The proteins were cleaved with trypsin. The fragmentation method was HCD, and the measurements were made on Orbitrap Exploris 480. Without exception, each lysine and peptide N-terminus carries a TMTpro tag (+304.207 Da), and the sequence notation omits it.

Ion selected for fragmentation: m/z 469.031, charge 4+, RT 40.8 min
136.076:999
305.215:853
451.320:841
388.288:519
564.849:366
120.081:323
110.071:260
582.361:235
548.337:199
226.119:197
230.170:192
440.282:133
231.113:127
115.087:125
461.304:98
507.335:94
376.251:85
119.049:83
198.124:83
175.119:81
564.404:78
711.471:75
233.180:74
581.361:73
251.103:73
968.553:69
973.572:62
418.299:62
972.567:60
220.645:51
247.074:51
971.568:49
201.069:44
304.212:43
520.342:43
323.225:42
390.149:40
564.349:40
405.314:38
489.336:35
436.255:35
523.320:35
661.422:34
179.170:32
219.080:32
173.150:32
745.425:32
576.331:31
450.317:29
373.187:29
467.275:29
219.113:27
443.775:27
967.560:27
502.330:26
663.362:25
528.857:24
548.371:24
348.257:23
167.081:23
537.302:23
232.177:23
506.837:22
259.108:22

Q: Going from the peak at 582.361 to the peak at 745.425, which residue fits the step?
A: Taking the difference yields 163.064, in agreement with tyrosine (Y), residue mass 163.063.

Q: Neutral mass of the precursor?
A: 1872.095 Da; that is (m/z − 1.00728) times 4.

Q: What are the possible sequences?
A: YIKDYMK
Conf.: 98%
Alternatives: none close

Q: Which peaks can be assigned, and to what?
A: 136.076 = Y immonium, 305.215 = cleaved tag, 451.320 = y1, 564.849 = b4^2, 582.361 = y2, 440.282 = a1, 507.335 = b3^2, 581.361 = b2, 564.349 = y2-18, 661.422 = internal IKD, 745.425 = y3

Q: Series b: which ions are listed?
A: b2, b3 and b4.

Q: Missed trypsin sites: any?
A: After K3; 1 in total.

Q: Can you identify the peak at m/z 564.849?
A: The peak at m/z 564.849 is assigned to b4^2, which represents the first 4 residues (YIKD), charge 2+.